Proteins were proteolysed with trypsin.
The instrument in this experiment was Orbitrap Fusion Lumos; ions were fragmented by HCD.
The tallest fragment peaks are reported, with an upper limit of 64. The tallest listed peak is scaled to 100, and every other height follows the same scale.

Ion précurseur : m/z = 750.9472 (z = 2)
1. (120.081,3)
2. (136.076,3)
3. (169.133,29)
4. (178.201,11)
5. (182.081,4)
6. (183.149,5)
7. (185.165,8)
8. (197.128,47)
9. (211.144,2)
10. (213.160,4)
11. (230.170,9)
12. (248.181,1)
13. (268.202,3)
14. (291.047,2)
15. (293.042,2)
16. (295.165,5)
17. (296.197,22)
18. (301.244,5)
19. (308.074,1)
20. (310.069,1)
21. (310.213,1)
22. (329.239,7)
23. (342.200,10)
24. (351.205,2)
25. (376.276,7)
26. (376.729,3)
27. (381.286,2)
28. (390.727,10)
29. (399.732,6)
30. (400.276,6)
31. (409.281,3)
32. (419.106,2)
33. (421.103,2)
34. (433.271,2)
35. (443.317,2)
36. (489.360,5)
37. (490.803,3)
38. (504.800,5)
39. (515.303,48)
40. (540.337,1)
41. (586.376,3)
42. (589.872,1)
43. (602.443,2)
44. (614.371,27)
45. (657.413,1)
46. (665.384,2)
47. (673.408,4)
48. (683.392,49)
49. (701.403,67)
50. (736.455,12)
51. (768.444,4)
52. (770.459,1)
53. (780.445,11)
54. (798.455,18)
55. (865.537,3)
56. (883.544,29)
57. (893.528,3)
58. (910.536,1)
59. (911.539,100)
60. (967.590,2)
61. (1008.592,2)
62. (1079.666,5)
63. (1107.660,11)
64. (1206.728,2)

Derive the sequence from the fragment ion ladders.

The 2+ precursor at m/z 750.9472 corresponds to a neutral mass of 1499.880 Da.

From the N-terminus, the b series, with one proton (1.007) as its origin:
b1 329.239: +328.232 = V with the terminal +229.16
b2 400.276: +71.037 = A
b3 515.303: +115.027 = D
b4 614.371: +99.068 = V
b5 701.403: +87.032 = S
b6 798.455: +97.052 = P
b7 911.539: +113.084 = L/I
b8 1008.592: +97.053 = P
b9 1107.660: +99.068 = V
b10 1206.728: +99.068 = V
Last b ion to whole peptide (MH+, less water): 276.15 = possibly L/I + Y (order not shown)

These steps get as far as [+229.1629]-VADVSPLPVV<276.15>, leaving the gaps open. L = Leu or Ile.

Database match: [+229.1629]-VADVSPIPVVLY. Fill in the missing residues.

276.15 Da is LY, whose residues add up to 276.147.
Its calculated mass is 1499.880 Da, and the precursor gives 1499.880.

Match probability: 99%
Peak identities:
911.539  b7
701.403  b5
683.392  b5-H2O
515.303  b3
197.128  PV internal
883.544  a7
169.133  PV-CO internal
614.371  b4
296.197  PVV internal
798.455  b6
1107.660  b9
780.445  b6-H2O
230.170  tag ion
185.165  VL-CO internal
329.239  b1
400.276  b2
295.165  y2
183.149  PI-CO internal
1079.666  a9
301.244  a1
673.408  a5
213.160  VL internal
182.081  y1
586.376  a4
409.281  IPVV internal
136.076  immonium Y
893.528  b7-H2O
211.144  PI internal
1008.592  b8
1206.728  b10
770.459  a6
310.213  IPV internal